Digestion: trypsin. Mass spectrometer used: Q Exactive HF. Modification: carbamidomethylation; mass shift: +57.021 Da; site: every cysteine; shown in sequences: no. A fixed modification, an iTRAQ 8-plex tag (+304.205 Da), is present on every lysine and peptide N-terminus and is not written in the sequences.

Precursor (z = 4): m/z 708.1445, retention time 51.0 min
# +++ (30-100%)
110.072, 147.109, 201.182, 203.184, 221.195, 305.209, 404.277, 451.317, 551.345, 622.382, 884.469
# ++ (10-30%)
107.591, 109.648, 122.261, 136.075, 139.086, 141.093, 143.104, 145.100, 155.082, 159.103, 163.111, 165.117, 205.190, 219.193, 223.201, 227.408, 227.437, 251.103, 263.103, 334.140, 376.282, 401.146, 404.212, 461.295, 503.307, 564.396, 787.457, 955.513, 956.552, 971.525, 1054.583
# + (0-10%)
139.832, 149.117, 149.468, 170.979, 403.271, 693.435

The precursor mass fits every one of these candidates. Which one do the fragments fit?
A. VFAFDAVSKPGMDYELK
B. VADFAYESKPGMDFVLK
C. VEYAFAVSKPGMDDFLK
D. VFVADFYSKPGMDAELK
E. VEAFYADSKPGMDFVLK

VFAFDAVSKPGMDYELK, option A. Matches among the b and y ions: 11 for A, 4 for B, 3 for C, 5 for D and 3 for E.

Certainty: 0.99
Peak assignments: y1 +K = 451.317, y2 +L = 564.396, y3 +E = 693.435, y5 +DY = 971.525, b1 +V = 404.277, b2 +F = 551.345, b3 +A = 622.382, b5 +FD = 884.469, b6 +A = 955.513, b7 +V = 1054.583, b9^2+ +SK = 787.457, a1 = 376.282, int. PGMD = 401.146, Imm-Y = 136.075, intact tag = 305.209